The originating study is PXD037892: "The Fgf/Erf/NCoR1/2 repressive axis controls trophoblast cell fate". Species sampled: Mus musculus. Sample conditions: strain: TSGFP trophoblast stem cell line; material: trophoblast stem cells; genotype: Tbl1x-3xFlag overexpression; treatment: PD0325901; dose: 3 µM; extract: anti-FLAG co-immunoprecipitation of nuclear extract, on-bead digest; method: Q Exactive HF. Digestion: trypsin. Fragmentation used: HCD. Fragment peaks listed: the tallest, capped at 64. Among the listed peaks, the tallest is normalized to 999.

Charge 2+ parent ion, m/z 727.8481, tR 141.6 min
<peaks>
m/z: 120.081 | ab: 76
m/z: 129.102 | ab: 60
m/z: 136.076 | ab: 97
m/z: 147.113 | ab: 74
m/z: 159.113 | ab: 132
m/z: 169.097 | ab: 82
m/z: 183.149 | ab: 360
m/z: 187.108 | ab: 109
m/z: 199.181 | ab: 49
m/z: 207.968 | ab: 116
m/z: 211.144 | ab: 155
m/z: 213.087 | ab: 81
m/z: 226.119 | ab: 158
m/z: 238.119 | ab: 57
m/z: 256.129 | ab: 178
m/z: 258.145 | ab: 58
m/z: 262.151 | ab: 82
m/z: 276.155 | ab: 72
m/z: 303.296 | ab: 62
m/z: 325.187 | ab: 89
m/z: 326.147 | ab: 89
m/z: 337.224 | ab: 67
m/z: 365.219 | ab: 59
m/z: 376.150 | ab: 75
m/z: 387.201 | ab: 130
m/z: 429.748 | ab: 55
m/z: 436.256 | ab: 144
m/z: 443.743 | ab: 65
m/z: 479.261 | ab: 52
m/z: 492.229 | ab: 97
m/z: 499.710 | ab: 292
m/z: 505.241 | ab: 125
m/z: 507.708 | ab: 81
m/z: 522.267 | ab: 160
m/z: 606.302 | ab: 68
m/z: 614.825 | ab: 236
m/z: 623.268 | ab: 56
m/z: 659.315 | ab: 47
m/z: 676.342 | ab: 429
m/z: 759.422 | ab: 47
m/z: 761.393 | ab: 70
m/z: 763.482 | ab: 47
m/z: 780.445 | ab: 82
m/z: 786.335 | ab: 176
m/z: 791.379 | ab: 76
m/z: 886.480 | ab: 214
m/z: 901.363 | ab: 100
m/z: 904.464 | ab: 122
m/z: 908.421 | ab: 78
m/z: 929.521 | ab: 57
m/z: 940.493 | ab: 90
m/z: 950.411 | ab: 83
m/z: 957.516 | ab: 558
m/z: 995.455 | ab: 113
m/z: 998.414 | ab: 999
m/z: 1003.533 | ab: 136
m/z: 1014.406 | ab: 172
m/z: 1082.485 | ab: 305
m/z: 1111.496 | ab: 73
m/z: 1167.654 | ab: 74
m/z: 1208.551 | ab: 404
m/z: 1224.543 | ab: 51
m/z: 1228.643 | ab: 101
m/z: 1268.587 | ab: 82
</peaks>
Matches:
1. VSSVSSC(+45.99)LEQLEK, probability 99%
Elemental formula: C59H103N15O23S2
Precursor error: +1.6 ppm
Share of listed intensity explained: 16%
Organism: Mus musculus
Measured neutral mass: 1453.682 Da
Order taken from the database: V1-S2, S3-V4, L8-L11
Ion assignments:
1082.485 → y(9)
256.129 → b(3)-H2O
159.113 → a(2)
995.455 → y(8)
187.108 → b(2)
169.097 → b(2)-H2O
1268.587 → y(11)
908.421 → y(7)
147.113 → y(1)
276.155 → y(2)
129.102 → y(1)-H2O
258.145 → y(2)-H2O
759.422 → y(6)
Probably co-isolated: LLPQVLNAWSTGR/2 at m/z 727.91, with y(5) 606.302, y(7) 791.379, y(8) 904.464, y(9) 1003.533, y(11) 1228.643